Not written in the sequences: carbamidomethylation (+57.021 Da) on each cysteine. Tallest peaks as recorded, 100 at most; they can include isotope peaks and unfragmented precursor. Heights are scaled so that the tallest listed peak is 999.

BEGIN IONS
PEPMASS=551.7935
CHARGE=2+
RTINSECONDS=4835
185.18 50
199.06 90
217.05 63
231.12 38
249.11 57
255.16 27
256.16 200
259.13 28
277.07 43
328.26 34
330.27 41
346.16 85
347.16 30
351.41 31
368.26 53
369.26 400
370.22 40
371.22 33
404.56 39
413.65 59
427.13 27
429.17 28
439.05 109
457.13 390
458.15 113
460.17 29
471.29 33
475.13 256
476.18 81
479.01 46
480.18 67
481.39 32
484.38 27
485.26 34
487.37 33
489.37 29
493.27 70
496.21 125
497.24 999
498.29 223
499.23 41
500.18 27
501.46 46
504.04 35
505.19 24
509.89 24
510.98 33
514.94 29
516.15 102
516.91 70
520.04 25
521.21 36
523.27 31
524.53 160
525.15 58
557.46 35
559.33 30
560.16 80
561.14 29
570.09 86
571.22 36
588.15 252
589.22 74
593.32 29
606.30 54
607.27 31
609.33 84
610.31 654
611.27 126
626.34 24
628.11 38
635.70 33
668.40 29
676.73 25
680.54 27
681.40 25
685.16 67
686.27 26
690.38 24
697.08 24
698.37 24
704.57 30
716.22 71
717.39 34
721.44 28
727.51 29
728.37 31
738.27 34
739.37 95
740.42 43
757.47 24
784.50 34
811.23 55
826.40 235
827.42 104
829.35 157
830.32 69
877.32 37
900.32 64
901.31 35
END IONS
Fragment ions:
y2 256.16
y3 369.26
y4 497.24
y5 610.31
y6 739.37
y7 826.40
b2 277.07
b5 606.30
y4-NH3 480.18
y5-NH3 593.32
b2-H2O 259.13
b3-H2O 346.16
b4-H2O 475.13
b5-H2O 588.15
b7-H2O 829.35
b4-H2O 13C 476.18
y4 13C 498.29
b5-H2O 13C 589.22
y5 13C 611.27
y6 13C 740.42
y7 13C 827.42
Assignment: EFSEIQLAR(+10.01)
Est. probability: 99%
Runners-up: none
Mods: a heavy SILAC label on R9
Formula: C42[13C]6H77N9[15N]4O16
Calculated mass: 1101.5694 Da
Error: +2.8 ppm
Explained intensity: 52%
Backbone bonds with an ion: 6 of 8
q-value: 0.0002
Protein: Monofunctional C1-tetrahydrofolate synthase, mitochondrial (MTHFD1L, Q6UB35)
Location: 531-539
Organism: Homo sapiens

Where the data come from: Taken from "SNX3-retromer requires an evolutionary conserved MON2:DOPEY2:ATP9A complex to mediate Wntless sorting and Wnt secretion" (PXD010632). The analysed material came from Homo sapiens. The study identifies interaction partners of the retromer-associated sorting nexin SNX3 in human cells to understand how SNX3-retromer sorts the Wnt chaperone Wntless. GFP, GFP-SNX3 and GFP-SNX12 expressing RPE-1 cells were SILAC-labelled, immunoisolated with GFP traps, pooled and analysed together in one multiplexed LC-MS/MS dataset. SILAC-labelled (light/medium/heavy) RPE-1 cells lysed in NP40 buffer; GFP nanotrap immunoisolation; pooled beads eluted in LDS buffer; SDS-PAGE separation; LC-MS/MS on LTQ Orbitrap Velos. enzyme=trypsin. Mass spectrometer: LTQ Orbitrap Velos. Fragmentation method: CID. Fragment masses are of low resolution, good to about 0.5 m/z.